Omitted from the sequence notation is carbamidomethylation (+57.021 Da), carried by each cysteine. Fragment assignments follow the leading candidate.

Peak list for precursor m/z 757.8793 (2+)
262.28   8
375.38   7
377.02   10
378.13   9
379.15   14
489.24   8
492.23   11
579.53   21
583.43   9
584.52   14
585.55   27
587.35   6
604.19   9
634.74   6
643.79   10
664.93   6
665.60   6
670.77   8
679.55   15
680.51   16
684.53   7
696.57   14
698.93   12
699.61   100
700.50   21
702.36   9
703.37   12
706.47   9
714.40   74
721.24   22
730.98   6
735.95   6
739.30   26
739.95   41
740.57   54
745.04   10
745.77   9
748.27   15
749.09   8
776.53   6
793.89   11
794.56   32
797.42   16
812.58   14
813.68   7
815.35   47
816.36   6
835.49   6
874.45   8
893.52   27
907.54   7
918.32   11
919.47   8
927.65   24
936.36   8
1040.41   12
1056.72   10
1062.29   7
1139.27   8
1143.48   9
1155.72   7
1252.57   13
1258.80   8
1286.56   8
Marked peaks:
y_7 794.56
y_8 893.52
b_6 721.24
y_5 579.53
y_6 680.51
b_6-H2O 703.37
y_9 1040.41
b_8-H2O 918.32
y_11²⁺ 643.79
b_5-H2O 604.19
b_8 936.36
y_11 1286.56
y_10 1155.72
y_12-H2O²⁺ 684.53
b_7 835.49
y_7-H2O 776.53
First choice: EVMDFVNTPLTDK[Label:13C(6)], almost certain
Modified residues: a heavy SILAC label on K13; Formula: C60[13C]6H105N15O23S; Calculated mass: 1513.7430 Da; Explained intensity: 22%; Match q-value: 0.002; From protein: RNA polymerase-associated protein RTF1 (RTF1, P53064); Residues: 364-376; Species: Saccharomyces cerevisiae; Order taken from the database: E1-V2, P9-K13

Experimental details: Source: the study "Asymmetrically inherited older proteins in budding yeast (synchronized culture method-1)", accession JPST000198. Sample: Saccharomyces cerevisiae. The digestion used trypsin. Analysis was carried out on LTQ Orbitrap. The fragment scans are low resolution (about ±0.5 m/z).